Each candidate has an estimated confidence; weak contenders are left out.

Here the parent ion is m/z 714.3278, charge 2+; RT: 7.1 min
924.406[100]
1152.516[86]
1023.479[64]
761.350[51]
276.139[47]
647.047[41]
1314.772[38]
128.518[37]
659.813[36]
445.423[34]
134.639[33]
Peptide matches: {"M[+15.9949]KEVYEQAEER": "90%"}
Modified residues: oxidation on M1
Formula: C59H94N16O23S
Calculated monoisotopic mass: 1426.6398 Da
Backbone bonds with an ion: 4 of 10
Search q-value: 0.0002
Stretches of unproven order: M1-K2, V4-Y5, E6-Q7, A8-R11
Matched peaks:
  276.139 b2
  761.350 y6
  924.406 b7
  1023.479 y8
  1152.516 y9

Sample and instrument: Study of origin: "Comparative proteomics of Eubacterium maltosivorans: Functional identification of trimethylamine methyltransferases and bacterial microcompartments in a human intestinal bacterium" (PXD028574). The material is from Eubacterium maltosivorans. Experimental condition: material: cells; medium: basal medium with 2.5 g/L peptone and 2.5 g/L yeast extract; time: late exponential phase. Digest: trypsin. How were the spectra acquired? On Orbitrap Exploris 480, using HCD.